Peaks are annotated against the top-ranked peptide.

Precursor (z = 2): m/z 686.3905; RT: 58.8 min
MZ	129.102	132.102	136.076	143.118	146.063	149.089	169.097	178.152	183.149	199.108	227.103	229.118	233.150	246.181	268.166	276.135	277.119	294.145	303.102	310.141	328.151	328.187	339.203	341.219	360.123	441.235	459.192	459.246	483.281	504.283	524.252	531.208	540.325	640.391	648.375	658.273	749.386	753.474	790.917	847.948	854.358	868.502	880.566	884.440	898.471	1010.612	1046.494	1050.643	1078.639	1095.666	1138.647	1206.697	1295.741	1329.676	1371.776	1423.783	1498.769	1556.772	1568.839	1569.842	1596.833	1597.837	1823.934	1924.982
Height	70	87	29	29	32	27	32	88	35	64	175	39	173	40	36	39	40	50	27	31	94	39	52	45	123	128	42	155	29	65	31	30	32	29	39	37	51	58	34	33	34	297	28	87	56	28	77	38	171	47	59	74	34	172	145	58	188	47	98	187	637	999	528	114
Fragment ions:
m/z 294.145: y2
m/z 504.283: y4
m/z 640.391: b6
m/z 753.474: b7
m/z 868.502: b8
m/z 483.281: b9++
m/z 1078.639: b10
m/z 1206.697: b11
m/z 276.135: y2-H2O
m/z 277.119: y2-NH3
m/z 1050.643: a10
m/z 1371.776: p
Putative IDs:
* KRNAAVIDPLQF	90%
Molecular formula: C62H102N18O17 | Theoretical neutral mass: 1370.7670 Da | Error: -0.4 ppm | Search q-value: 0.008 | Protein match: Ribosomal protein S6 kinase alpha-5 (RPS6KA5, O75582) | Precursor neutral mass: 1370.766 Da

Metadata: Sample organism: Homo sapiens. Sample details: strain: ECN90 beta-cell line; material: pancreatic beta cells; treatment: interferon-alpha; fraction: odd HPLC fractions pool. Digestion enzyme: none used. Measurements were performed with Q Exactive HF as the instrument.